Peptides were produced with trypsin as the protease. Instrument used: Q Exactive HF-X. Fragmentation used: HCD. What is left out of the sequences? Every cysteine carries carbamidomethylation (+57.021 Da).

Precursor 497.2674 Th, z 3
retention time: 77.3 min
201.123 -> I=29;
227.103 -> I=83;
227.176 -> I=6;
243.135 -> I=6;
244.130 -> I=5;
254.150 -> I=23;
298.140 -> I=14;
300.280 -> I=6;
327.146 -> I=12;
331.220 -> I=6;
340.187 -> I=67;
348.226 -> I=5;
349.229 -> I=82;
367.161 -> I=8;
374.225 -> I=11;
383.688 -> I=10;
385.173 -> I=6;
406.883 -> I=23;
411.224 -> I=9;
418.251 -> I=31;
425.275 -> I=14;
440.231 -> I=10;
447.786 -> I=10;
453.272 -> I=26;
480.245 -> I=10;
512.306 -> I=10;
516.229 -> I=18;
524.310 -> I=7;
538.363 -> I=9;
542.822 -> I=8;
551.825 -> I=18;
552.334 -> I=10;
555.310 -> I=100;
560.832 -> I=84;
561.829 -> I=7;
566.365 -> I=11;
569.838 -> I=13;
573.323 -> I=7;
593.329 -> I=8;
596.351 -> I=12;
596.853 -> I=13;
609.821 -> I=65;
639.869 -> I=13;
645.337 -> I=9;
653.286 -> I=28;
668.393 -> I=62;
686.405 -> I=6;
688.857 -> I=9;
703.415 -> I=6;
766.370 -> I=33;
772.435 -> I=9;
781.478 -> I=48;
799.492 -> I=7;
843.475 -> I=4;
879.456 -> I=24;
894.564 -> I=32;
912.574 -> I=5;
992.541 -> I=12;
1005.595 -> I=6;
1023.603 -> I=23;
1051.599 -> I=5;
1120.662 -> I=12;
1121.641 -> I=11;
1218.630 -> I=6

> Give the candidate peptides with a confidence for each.
ISAPELLLHS(+79.97)PAR(+6.02)
ID confidence: 99%

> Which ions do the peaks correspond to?
* 349.229 = y3
* 516.229 = y4
* 653.286 = y5
* 327.146 = y5(2+)
* 766.370 = y6
* 383.688 = y6(2+)
* 879.456 = y7
* 440.231 = y7(2+)
* 992.541 = y8
* 1218.630 = y10
* 609.821 = y10(2+)
* 406.883 = y10(3+)
* 645.337 = y11(2+)
* 688.857 = y12(2+)
* 201.123 = b2
* 331.220 = y3-H2O
* 418.251 = y4-H3PO4
* 555.310 = y5-H3PO4
* 668.393 = y6-H3PO4
* 781.478 = y7-H3PO4
* 894.564 = y8-H3PO4
* 447.786 = y8-H3PO4(2+)
* 1023.603 = y9-H3PO4
* 512.306 = y9-H3PO4(2+)
* 1120.662 = y10-H3PO4
* 560.832 = y10-H3PO4(2+)
* 596.351 = y11-H3PO4(2+)
* 639.869 = y12-H3PO4(2+)
* 254.150 = b3-H2O
* 480.245 = b5-H2O
* 593.329 = b6-H2O
* 227.103 = internal PE
* 227.176 = internal LL
* 243.135 = internal EL
* 298.140 = internal APE
* 340.187 = internal PEL
* 385.173 = internal SAPE
* 411.224 = internal APEL
* 453.272 = internal PELL
* 703.415 = internal PELLLH
* 596.853 = y11-H3PO4(2+) M+1